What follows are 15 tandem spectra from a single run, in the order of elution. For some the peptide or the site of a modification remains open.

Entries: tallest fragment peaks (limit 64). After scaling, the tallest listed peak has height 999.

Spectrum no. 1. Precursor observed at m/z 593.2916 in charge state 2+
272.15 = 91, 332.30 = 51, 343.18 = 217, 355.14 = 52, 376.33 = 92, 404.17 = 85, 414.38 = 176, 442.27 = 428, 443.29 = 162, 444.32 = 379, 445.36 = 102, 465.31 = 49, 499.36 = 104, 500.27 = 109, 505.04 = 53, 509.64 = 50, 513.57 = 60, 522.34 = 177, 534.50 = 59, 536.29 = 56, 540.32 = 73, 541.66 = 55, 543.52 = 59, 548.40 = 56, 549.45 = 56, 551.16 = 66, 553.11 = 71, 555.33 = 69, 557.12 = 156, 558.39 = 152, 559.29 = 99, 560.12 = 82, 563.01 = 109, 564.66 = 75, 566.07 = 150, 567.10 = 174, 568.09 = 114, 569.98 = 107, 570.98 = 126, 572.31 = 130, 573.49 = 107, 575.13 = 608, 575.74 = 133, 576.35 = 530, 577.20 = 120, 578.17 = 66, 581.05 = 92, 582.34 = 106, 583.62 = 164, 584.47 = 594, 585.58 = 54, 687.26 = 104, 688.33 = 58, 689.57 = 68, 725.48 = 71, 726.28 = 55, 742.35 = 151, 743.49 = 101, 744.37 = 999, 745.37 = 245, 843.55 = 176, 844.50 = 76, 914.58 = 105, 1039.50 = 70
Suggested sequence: AAEAVGN[Deamidated]QPEAK (high, 90%); AAEAVGNQ[Deamidated]PEAK (very low, 5%)
What each peak is, taking the likeliest candidate: 444.32 y4, 572.31 y5, 687.26 y6, 744.37 y7, 843.55 y8, 914.58 y9, 522.34 y10^2, 272.15 b3, 343.18 b4, 442.27 b5, 499.36 b6, 742.35 b8, 1039.50 b11, 555.33 y5-17, 725.48 b8-17, 584.47 precursor-18^2, 443.29 b5 M+1, 445.36 y4 M+1, 688.33 y6 M+1, 745.37 y7 M+1, 844.50 y8 M+1

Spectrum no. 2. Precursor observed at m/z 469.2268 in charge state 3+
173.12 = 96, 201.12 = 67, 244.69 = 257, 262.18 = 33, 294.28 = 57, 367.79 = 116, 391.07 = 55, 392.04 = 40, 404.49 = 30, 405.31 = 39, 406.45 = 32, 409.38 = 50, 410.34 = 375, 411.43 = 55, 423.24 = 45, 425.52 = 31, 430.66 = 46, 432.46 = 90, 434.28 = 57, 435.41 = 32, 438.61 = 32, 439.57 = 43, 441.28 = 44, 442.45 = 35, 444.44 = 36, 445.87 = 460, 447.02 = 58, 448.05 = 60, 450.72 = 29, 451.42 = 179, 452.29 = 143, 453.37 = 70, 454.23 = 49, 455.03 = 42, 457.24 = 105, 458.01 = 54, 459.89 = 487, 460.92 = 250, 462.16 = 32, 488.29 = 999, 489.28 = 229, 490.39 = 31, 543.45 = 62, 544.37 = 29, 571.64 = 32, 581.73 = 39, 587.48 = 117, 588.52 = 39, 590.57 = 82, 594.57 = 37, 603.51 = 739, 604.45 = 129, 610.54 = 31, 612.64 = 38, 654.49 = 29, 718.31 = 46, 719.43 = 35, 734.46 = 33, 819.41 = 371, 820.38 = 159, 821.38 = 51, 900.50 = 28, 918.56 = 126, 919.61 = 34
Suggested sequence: TVN[Deamidated]GAVEM[Oxidation]VPESR (high, 95%)
What each peak is: 262.18 y2, 488.29 y4, 244.69 y4^2, 587.48 y5, 734.46 y6, 367.79 y6^2, 432.46 y7^2, 603.51 y11^2, 201.12 b2, 543.45 b6, 819.41 b8, 410.34 b8^2, 918.56 b9, 459.89 b9^2, 173.12 a2, 489.28 y4 M+1, 544.37 b6 M+1, 588.52 y5 M+1, 820.38 b8 M+1, 919.61 b9 M+1

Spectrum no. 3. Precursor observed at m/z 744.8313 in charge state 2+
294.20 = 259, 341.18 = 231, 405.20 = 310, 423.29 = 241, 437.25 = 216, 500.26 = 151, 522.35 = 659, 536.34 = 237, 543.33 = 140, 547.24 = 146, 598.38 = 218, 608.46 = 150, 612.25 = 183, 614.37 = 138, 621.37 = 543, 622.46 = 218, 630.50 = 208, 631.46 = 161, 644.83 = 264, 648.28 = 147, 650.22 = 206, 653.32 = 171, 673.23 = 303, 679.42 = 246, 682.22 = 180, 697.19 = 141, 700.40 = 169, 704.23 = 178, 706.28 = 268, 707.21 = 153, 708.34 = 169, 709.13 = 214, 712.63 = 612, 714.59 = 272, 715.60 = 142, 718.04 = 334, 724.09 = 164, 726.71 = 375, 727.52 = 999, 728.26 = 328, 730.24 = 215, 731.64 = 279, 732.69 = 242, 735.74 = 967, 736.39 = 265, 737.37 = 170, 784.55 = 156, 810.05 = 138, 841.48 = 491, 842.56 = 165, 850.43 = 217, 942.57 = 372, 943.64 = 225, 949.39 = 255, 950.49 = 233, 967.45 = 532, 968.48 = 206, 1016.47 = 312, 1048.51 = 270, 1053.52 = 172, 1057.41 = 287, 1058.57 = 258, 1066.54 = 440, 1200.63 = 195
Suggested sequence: SGGSE[Methyl]DTGYVVEM[Oxidation]K (high, 85%)
What each peak is: 294.20 y2, 423.29 y3, 522.35 y4, 621.37 y5, 784.55 y6, 841.48 y7, 942.57 y8, 1057.41 y9, 1200.63 y10, 673.23 y12^2, 547.24 b6, 648.28 b7, 967.45 b10, 1066.54 b11, 405.20 y3-18, 850.43 b9-18, 949.39 b10-18, 1048.51 b11-18, 735.74 precursor-18^2, 622.46 y5 M+1, 842.56 y7 M+1, 943.64 y8 M+1, 968.48 b10 M+1

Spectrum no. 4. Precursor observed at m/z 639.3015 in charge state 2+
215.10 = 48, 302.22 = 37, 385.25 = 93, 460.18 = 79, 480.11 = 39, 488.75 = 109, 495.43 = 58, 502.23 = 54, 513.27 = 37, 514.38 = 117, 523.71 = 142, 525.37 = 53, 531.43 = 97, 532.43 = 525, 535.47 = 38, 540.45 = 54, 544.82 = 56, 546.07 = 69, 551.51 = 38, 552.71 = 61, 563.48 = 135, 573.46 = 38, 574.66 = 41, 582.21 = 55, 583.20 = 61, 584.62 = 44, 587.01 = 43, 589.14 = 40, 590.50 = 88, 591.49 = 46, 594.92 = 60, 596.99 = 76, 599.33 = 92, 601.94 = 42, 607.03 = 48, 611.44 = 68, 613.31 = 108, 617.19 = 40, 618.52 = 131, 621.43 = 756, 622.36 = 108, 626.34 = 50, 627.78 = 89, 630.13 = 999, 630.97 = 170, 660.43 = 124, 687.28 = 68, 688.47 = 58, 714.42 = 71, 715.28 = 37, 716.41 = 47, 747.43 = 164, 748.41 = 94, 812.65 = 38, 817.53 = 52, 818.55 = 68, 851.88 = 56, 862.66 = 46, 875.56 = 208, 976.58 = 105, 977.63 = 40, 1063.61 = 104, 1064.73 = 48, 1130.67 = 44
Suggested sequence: DVSTGASNDLE[Methyl]R (moderate, 70%); DVSTGASND[Methyl]LER (very low, 15%)
What each peak is, taking the likeliest candidate: 660.43 y5, 747.43 y6, 818.55 y7, 875.56 y8, 976.58 y9, 488.75 y9^2, 1063.61 y10, 532.43 y10^2, 215.10 b2, 302.22 b3, 460.18 b5, 531.43 b6, 618.52 b7, 385.25 b4-18, 513.27 b6-18, 714.42 b8-18, 630.13 precursor-18^2, 715.28 b8-18 M+1, 748.41 y6 M+1, 977.63 y9 M+1, 1064.73 y10 M+1

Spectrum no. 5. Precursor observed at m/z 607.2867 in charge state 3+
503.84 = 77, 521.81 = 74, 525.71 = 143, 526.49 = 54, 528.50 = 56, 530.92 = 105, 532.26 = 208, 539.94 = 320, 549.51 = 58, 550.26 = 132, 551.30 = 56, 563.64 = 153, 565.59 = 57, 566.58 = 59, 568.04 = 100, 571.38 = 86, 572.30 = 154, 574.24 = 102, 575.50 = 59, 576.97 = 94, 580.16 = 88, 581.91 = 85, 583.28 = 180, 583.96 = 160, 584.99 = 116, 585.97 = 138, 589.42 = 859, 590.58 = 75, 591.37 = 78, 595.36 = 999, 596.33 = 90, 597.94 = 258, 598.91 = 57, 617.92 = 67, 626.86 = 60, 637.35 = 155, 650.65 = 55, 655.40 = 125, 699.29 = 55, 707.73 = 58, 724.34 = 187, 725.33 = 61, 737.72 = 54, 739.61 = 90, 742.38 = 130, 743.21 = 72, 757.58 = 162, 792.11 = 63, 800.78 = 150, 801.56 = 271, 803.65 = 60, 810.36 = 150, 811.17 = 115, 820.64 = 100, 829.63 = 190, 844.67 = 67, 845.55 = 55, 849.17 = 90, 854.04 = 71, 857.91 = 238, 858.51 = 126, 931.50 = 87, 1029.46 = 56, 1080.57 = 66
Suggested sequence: ISSSKGSLGGGFSSGGFSGGS (very high, 99%)
What each peak is: 568.04 y7, 742.38 y9, 810.36 y19^2, 854.04 y20^2, 931.50 b11, 539.94 b12^2, 583.28 b13^2, 626.86 b14^2, 757.58 b17^2, 829.63 b19^2, 857.91 b20^2, 550.26 y7-18, 637.35 y8-18, 724.34 y9-18, 655.40 y8 or b15^2, 551.30 y7-18 M+1, 725.33 y9-18 M+1, 743.21 y9 M+1

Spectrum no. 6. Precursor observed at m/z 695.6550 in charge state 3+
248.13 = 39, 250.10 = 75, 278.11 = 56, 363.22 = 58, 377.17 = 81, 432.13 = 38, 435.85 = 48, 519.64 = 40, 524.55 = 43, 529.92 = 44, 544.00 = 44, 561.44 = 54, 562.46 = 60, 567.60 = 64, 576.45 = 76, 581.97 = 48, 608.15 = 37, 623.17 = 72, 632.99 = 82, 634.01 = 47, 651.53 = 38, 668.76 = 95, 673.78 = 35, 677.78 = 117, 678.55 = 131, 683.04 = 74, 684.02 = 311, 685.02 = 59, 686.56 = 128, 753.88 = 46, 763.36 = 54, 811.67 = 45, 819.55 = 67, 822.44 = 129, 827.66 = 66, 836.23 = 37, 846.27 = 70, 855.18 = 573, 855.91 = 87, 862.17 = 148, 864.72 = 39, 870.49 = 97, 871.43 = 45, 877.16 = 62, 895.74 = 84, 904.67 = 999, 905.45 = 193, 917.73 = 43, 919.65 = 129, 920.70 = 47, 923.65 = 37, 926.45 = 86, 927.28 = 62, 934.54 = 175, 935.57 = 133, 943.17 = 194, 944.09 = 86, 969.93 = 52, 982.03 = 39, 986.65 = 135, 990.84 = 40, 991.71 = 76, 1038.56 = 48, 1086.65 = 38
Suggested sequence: NYVSDKEDSLDDE[Methyl]EVVSK (low, 60%); NYVSDKEDSLDDEE[Methyl]VVSK (very low, 20%); NYVSDKEDSLDD[Methyl]EEVVSK (very low, 10%)
What each peak is, taking the likeliest candidate: 561.44 y5, 934.54 y8, 855.18 y15^2, 904.67 y16^2, 278.11 b2, 377.17 b3, 836.23 b7, 1038.56 b9, 576.45 b10^2, 926.45 b16^2, 969.93 b17^2, 250.10 a2, 935.57 y8 M+1

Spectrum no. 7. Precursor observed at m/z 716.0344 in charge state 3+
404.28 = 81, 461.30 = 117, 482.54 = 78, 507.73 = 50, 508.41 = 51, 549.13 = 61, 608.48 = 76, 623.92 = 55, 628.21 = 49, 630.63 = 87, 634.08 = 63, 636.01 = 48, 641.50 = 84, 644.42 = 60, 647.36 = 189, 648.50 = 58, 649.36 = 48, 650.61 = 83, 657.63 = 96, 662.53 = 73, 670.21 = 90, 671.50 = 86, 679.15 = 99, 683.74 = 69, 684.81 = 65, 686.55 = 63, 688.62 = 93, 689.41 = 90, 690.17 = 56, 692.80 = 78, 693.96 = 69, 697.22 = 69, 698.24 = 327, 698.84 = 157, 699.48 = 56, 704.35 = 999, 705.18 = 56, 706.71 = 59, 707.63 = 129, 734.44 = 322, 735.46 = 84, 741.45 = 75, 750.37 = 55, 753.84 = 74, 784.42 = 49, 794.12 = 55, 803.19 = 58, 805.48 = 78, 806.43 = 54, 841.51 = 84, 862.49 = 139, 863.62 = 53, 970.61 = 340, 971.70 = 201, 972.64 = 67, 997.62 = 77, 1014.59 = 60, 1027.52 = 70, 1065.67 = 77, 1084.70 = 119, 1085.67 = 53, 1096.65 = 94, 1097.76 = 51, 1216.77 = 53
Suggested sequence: VAEELVLKDVSTGASN[Deamidated]DLER (high, 90%)
What each peak is: 647.36 y5, 734.44 y6, 805.48 y7, 862.49 y8, 803.19 y15^2, 641.50 b6, 997.62 b9, 1096.65 b10, 671.50 b13^2, 698.24 b14-18^2, 648.50 y5 M+1, 735.46 y6 M+1, 863.62 y8 M+1, 1097.76 b10 M+1

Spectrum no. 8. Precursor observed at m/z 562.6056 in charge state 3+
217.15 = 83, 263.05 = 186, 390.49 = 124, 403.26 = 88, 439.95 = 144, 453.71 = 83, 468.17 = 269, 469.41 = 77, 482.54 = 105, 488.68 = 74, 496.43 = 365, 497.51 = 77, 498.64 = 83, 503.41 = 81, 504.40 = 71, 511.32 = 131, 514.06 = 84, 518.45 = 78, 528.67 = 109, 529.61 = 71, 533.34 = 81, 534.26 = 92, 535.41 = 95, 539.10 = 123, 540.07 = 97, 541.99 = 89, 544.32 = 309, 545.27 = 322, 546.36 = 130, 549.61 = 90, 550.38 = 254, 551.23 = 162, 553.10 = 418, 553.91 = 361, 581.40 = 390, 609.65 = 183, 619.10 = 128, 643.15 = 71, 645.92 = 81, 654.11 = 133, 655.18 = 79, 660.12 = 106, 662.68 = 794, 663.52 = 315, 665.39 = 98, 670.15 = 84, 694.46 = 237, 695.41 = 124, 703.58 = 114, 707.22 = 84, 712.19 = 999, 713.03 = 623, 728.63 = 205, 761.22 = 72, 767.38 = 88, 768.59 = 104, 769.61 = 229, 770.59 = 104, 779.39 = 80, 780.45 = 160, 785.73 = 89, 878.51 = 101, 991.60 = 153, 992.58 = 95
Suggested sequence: FDVSDKTIN[Deamidated]DFEVR (high, 95%)
What each peak is: 403.26 y3, 550.38 y4, 665.39 y5, 780.45 y6, 662.68 y11^2, 712.19 y12^2, 263.05 b2, 453.71 b8^2, 511.32 b9^2, 707.22 b12^2, 533.34 y4-17, 488.68 y8-18^2

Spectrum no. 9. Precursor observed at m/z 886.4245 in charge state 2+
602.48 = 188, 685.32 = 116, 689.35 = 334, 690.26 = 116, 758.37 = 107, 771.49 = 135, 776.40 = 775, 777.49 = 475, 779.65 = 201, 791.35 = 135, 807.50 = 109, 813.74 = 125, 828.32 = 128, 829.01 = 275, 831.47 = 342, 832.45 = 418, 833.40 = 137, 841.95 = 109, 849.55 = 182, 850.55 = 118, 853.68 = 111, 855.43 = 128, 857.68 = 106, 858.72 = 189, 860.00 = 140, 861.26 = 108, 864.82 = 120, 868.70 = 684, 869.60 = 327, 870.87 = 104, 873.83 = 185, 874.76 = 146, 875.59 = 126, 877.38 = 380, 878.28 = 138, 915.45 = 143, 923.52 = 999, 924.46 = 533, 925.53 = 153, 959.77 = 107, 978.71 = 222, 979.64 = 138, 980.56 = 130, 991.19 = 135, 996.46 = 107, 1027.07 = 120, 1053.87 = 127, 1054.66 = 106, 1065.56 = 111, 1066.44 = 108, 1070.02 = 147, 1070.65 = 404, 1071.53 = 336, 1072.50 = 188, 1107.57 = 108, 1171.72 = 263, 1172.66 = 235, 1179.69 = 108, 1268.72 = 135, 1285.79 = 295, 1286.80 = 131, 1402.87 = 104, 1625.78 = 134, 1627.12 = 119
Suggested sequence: no confident match

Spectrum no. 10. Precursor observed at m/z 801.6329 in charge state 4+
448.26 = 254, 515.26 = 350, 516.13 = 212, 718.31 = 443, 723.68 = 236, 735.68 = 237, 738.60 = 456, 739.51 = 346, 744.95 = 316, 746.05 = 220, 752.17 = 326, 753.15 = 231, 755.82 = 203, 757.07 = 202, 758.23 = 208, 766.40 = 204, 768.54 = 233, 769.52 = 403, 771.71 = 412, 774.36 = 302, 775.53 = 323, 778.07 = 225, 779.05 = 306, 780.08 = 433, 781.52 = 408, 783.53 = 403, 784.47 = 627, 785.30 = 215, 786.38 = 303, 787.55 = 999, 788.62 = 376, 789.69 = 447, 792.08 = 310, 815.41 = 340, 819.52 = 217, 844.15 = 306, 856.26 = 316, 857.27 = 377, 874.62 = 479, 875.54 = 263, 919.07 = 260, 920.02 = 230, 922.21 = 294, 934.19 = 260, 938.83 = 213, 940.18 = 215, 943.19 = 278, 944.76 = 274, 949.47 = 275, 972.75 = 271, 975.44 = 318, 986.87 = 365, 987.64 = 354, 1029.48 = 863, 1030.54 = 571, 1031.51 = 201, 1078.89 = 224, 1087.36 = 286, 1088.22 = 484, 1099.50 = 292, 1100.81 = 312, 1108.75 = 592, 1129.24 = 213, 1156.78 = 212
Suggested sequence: M[Oxidation]NLLSEGILEDENVDENNQPINSGISVDK with an M+1 precursor (high, 85%)
What each peak is: 448.26 y4, 819.52 y8, 1029.48 y10, 758.23 y14^2, 815.41 y15^2, 922.21 y17^2, 986.87 y18^2, 1108.75 y20^2, 874.62 b8, 787.55 b14^2, 875.54 b8 M+1, 1030.54 y10 M+1

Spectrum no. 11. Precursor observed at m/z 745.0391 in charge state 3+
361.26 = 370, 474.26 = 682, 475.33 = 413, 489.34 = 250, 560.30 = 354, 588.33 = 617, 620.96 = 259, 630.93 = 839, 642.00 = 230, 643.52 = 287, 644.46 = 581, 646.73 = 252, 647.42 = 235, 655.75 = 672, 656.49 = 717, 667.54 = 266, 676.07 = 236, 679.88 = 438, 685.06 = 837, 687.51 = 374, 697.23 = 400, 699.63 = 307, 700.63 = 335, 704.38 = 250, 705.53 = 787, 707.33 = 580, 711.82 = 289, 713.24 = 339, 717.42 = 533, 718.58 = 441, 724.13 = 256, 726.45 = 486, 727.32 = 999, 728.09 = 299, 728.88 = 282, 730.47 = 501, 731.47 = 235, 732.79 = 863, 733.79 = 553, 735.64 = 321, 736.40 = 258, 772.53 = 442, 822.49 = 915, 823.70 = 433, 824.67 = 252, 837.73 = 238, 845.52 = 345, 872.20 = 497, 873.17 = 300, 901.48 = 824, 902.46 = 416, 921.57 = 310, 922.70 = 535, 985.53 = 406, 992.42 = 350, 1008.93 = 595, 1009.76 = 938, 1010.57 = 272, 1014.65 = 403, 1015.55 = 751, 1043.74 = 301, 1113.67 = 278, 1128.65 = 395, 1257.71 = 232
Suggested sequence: TLYDRYQLGEAVDFANIDK with an M+2 precursor (very high, 99%)
What each peak is: 489.34 y4, 560.30 y5, 707.33 y6, 822.49 y7, 921.57 y8, 992.42 y9, 1008.93 y17^2, 655.75 b11^2, 705.53 b12^2, 872.20 b15^2, 985.53 b17^2, 646.73 y12^2 or b11-18^2

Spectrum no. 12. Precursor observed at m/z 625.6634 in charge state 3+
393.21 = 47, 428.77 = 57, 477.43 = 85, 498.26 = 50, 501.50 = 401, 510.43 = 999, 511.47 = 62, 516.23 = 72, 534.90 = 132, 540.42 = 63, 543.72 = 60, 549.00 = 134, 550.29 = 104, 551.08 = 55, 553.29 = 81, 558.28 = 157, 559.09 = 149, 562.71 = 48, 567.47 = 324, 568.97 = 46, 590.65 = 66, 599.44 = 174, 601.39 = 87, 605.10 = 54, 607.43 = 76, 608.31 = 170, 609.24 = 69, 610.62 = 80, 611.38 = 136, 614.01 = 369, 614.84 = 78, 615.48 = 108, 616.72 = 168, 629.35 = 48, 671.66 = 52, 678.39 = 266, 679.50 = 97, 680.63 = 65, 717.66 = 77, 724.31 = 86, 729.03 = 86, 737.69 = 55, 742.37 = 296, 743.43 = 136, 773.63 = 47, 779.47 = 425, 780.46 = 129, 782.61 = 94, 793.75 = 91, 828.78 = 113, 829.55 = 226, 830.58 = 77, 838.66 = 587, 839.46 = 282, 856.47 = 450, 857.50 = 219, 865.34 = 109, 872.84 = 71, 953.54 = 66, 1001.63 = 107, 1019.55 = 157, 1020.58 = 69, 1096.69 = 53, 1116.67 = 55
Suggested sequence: ISAEDIINPE[Methyl]TGEVFVK (high, 90%)
What each peak is: 393.21 y3, 678.39 y6, 779.47 y7, 1019.55 y9, 510.43 y9^2, 567.47 y10^2, 516.23 b5, 629.35 b6, 742.37 b7, 856.47 b8, 428.77 b8^2, 953.54 b9, 477.43 b9^2, 1096.69 b10, 549.00 b10^2, 599.44 b11^2, 501.50 y9-18^2, 558.28 y10-18^2, 729.03 y13-18^2, 498.26 b5-18, 611.38 b6-18, 724.31 b7-18, 679.50 y6 M+1, 743.43 b7 M+1, 780.46 y7 M+1, 857.50 b8 M+1, 1020.58 y9 M+1

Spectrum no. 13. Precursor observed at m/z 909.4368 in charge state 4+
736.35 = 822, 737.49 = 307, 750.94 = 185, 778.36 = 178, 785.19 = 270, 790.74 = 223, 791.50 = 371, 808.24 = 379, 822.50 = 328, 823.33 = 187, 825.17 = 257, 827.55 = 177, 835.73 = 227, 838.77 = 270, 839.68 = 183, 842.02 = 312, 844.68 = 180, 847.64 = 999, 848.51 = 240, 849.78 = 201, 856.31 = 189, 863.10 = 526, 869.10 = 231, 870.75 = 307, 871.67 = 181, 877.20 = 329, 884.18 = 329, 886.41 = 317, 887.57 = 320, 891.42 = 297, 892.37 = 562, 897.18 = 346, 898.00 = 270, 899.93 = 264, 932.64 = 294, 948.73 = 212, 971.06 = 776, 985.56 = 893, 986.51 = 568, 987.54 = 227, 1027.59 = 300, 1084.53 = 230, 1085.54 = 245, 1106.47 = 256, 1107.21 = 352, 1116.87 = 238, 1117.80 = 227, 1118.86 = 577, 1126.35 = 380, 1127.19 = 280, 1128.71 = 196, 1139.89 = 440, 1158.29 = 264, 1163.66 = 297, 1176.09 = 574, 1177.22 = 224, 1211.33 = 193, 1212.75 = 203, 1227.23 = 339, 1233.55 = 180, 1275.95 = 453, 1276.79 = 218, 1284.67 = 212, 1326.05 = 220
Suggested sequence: ITTEAAHGYSSYGN[Deamidated]QIGLTTGQVAEVYDENFVAK (low, 45%); ITTEAAHGYSSYGNQ[Deamidated]IGLTTGQVAEVYDENFVAK (very low, 10%); ITTEAAHGYSSYGNQIGLTTGQ[Deamidated]VAEVYDENFVAK (very low, 10%)
What each peak is, taking the likeliest candidate: 822.50 y7, 985.56 y8, 1084.53 y9, 1284.67 y11, 785.19 y14^2, 835.73 y15^2, 971.06 y18^2, 1027.59 y19^2, 791.50 b15^2, 1176.09 b23^2, 1326.05 b26^2, 823.33 y7 M+1, 986.51 y8 M+1

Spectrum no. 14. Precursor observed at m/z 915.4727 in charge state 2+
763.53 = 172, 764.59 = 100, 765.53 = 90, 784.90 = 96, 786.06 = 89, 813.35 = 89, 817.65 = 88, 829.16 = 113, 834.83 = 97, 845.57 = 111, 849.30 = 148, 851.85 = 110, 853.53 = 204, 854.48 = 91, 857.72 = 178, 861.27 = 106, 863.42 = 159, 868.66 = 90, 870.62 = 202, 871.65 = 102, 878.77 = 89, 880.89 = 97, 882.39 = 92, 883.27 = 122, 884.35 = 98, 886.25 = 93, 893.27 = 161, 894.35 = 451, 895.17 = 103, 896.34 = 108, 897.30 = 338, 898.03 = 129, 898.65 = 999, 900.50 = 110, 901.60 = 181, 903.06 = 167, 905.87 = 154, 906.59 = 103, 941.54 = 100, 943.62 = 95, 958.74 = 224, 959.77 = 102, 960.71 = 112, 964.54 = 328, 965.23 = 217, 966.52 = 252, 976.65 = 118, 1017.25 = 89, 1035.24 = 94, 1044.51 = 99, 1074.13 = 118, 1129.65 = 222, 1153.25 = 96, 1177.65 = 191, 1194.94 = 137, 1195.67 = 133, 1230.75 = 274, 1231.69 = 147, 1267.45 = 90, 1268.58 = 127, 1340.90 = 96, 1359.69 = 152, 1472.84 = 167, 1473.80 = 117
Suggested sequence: DKILETYLNNFFVGR with an M+1 precursor (very low, 35%)
What each peak is: 853.53 y7, 966.52 y8, 1129.65 y9, 1230.75 y10, 1359.69 y11, 1472.84 y12, 857.72 y14^2, 863.42 b7, 976.65 b8, 854.48 y7 M+1, 1231.69 y10 M+1, 1473.80 y12 M+1

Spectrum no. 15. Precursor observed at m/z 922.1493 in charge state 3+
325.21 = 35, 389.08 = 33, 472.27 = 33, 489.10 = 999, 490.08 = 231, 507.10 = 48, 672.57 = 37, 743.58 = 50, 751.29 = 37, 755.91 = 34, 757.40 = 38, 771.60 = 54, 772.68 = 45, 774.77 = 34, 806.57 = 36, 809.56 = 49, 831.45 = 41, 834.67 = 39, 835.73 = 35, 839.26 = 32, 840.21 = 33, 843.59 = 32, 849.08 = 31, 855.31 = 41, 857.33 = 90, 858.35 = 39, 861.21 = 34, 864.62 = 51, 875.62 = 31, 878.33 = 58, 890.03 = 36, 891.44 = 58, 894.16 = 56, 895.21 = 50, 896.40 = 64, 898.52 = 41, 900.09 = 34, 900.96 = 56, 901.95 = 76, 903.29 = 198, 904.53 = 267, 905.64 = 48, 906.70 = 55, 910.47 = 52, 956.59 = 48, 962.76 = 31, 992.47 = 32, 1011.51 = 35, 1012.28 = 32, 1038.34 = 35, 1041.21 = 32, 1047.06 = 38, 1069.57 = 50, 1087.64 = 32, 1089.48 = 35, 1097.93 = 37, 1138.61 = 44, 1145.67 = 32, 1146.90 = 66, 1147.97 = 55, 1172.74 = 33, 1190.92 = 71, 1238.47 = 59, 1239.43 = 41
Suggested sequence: none found

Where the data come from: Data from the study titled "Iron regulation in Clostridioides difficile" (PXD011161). Organism(s): Clostridioides difficile 050-P50-2011. Proteins were subjected to digestion with trypsin. Acquisition details: instrument LTQ Orbitrap Elite, fragmentation CID. Low-resolution MS/MS; allow 0.5 m/z on fragment masses.